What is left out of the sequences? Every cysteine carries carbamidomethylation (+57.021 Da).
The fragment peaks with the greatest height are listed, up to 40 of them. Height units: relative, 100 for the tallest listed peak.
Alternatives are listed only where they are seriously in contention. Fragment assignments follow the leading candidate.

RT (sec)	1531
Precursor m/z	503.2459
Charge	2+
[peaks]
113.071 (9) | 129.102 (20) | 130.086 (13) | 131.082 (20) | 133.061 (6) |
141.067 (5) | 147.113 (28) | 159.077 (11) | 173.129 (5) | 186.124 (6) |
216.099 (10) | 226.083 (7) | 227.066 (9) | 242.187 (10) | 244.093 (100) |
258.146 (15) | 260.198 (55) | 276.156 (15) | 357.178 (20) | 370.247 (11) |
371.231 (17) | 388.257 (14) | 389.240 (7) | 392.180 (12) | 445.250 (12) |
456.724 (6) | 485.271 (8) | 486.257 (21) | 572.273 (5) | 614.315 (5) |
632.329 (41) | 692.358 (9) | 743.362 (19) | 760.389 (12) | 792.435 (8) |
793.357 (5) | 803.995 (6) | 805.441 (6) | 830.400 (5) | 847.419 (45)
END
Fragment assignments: 147.113: y1; 276.156: y2; 389.240: y3; 632.329: y5; 760.389: y6; 847.419: y7; 159.077: b2; 129.102: y1-H2O; 130.086: y1-NH3; 258.146: y2-H2O; 371.231: y3-H2O; 485.271: y4-H2O; 486.257: y4-NH3; 614.315: y5-H2O; 743.362: y6-NH3; 830.400: y7-NH3; 141.067: b2-H2O; 131.082: a2; 216.099: int(SQ); 226.083: int(EN-H2O); 244.093: int(EN); 357.178: int(ENI)
Matches:
  GTSQENIEK, firm
Precursor error: -0.2 ppm
Explained intensity: 70%
Bonds covered: 6 of 8
Source protein: Phytanoyl-CoA dioxygenase, peroxisomal (PHYH, O14832)
Residues: 294-302
Species: Homo sapiens
Precursor neutral mass: 1004.477 Da

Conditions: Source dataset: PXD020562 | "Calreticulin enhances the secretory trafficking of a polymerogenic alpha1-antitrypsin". Taxonomy: Homo sapiens. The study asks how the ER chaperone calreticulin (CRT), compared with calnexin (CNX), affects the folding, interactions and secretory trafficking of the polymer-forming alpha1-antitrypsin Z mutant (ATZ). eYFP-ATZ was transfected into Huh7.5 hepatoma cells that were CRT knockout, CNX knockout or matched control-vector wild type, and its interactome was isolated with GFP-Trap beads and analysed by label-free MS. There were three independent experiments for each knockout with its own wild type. The sample: strain: Huh7.5; material: hepatoma cells; treatment: transfected with eYFP-ATZ; extract: GFP-Trap pull-down of eYFP-ATZ. The peptides come from proteins digested with trypsin. The peptide ions were fragmented by HCD.